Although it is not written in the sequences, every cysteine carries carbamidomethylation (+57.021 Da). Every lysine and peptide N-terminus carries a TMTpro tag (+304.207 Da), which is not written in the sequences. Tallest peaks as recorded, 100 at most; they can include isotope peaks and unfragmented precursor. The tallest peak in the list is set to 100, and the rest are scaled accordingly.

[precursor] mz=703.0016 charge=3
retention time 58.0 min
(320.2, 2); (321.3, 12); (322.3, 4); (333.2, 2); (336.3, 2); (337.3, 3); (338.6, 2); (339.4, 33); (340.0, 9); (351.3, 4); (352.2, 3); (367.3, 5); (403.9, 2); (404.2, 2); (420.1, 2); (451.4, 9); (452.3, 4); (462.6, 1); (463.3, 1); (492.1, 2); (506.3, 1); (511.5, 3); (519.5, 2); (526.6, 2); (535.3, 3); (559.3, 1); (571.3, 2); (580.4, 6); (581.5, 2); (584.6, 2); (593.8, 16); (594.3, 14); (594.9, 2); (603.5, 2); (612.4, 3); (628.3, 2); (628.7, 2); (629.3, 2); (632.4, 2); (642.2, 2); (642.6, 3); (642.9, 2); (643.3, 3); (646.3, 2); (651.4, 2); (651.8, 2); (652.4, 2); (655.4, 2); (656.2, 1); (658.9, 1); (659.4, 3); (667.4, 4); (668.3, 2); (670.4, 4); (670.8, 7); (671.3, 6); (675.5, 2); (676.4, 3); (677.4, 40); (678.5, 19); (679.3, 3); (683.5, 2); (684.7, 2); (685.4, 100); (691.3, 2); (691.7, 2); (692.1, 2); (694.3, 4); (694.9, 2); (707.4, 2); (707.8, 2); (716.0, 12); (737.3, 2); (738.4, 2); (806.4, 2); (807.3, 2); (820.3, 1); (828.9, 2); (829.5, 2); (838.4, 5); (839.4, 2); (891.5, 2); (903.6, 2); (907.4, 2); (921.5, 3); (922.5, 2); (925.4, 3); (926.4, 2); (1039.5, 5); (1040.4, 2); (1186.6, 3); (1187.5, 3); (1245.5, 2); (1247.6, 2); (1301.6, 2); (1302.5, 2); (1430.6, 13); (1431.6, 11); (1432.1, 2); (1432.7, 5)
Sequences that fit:
#1 SDDDTSNFDEPEK (very strong, 99%)
Calculated mass: 2105.9886 Da
Mass error: -2.7 ppm
Bonds covered: 9 of 12
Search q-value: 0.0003
From protein: Citron Rho-interacting kinase (CIT, O14578)
Location: 381-393
Order taken from the database: S1-D4
Matched peaks:
* 451.4 = y1
* 580.4 = y2
* 677.4 = y3
* 339.4 = y3++
* 921.5 = y5
* 685.4 = y9++
* 838.4 = b5
* 925.4 = b6
* 1039.5 = b7
* 1186.6 = b8
* 593.8 = b8++
* 1301.6 = b9
* 651.4 = b9++
* 1430.6 = b10
* 716.0 = b10++
* 659.4 = y3-H2O
* 907.4 = b6-H2O
* 594.3 = a3
* 581.5 = y2 isotope
* 678.5 = y3 isotope
* 839.4 = b5 isotope
* 922.5 = y5 isotope
* 1040.4 = b7 isotope
* 1302.5 = b9 isotope
* 1431.6 = b10 isotope

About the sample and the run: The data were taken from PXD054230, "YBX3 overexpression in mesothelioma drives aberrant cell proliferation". Sample: Homo sapiens. Sample details: material: cultured cells; extract: OOPS interface (RNA-bound proteins); mixed conditions: mesothelioma patient-derived cell lines 7T, 8T, 13T and healthy primary control cells. The sample was digested using trypsin. Instrument and fragmentation method: Orbitrap Fusion Lumos, CID. Fragment tolerance: 0.5 m/z.